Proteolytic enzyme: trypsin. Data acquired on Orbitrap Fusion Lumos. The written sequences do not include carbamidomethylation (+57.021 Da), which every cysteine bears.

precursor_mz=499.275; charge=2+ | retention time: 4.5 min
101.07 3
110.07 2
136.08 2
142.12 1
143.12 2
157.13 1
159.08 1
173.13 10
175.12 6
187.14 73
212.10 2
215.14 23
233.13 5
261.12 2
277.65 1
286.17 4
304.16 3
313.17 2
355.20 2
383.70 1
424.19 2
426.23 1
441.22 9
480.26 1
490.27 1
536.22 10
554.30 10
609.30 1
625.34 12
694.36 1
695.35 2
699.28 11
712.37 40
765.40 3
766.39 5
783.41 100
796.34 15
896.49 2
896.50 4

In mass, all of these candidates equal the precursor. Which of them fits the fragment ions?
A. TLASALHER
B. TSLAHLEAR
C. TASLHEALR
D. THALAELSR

Candidate A, TLASALHER. A count of matched b and y ions gives 12 for A, 4 for B, 4 for C and 2 for D.

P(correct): 0.99
Peak identities: y1 (175.12), y2 (304.16), y3 (441.22), y4 (554.30), y4++ (277.65), y5 (625.34), y5++ (313.17), y6 (712.37), y7 (783.41), y8 (896.50), b2 (215.14), b3 (286.17), y3-NH3 (424.19), y6-H2O (694.36), y6-NH3 (695.35), y7-H2O (765.40), y7-NH3 (766.39), b4-H2O (355.20), b5-H2O (426.23), a2 (187.14), parent-H2O++ (490.27), int. AS (159.08), H immonium (110.07)